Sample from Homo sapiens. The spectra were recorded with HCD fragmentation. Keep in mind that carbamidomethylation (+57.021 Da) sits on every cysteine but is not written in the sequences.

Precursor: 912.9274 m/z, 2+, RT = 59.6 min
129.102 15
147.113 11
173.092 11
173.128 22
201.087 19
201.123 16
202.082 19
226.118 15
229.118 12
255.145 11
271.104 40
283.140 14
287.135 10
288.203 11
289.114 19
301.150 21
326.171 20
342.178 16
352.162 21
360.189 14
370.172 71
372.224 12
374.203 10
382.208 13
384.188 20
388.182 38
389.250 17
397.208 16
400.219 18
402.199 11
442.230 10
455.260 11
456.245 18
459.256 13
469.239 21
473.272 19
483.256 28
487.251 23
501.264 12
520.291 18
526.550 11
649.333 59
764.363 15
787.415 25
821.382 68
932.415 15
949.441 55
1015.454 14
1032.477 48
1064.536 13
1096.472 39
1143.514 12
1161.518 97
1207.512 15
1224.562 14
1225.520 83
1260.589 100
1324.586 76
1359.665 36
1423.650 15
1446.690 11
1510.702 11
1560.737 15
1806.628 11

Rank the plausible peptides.
ISGGSVVEM[Oxidation]QGDEMTRI 99%

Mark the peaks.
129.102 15 ?
147.113 11 ?
173.092 11 ?
173.128 22 a2
201.087 19 ?
201.123 16 b2
202.082 19 internal SGG
226.118 15 ?
229.118 12 ?
255.145 11 ?
271.104 40 ?
283.140 14 ?
287.135 10 ?
288.203 11 y2
289.114 19 internal SGGS
301.150 21 internal GGSV
326.171 20 ?
342.178 16 ?
352.162 21 ?
360.189 14 ?
370.172 71 ?
372.224 12 y3-17
374.203 10 a5
382.208 13 ?
384.188 20 b5-18
388.182 38 ?
389.250 17 y3
397.208 16 ?
400.219 18 ?
402.199 11 b5
442.230 10 ?
455.260 11 ?
456.245 18 ?
459.256 13 ?
469.239 21 ?
473.272 19 a6
483.256 28 b6-18
487.251 23 ?
501.264 12 b6
520.291 18 y4
526.550 11 ?
649.333 59 y5
764.363 15 y6
787.415 25 ?
821.382 68 y7
932.415 15 y8-17
949.441 55 y8
1015.454 14 ?
1032.477 48 y9-64
1064.536 13 ?
1096.472 39 y9
1143.514 12 ?
1161.518 97 y10-64
1207.512 15 y10-18
1224.562 14 ?
1225.520 83 y10
1260.589 100 y11-64
1324.586 76 y11
1359.665 36 y12-64
1423.650 15 y12
1446.690 11 y13-64
1510.702 11 ?
1560.737 15 y15-64
1806.628 11 ?

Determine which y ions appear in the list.
y2, y3, y4, y5, y6, y7, y8, y9, y10, y11 and y12.

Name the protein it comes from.
Isocitrate dehydrogenase [NADP] cytoplasmic (IDH1, O75874), residues 5 to 21.

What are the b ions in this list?
b2, b5 and b6.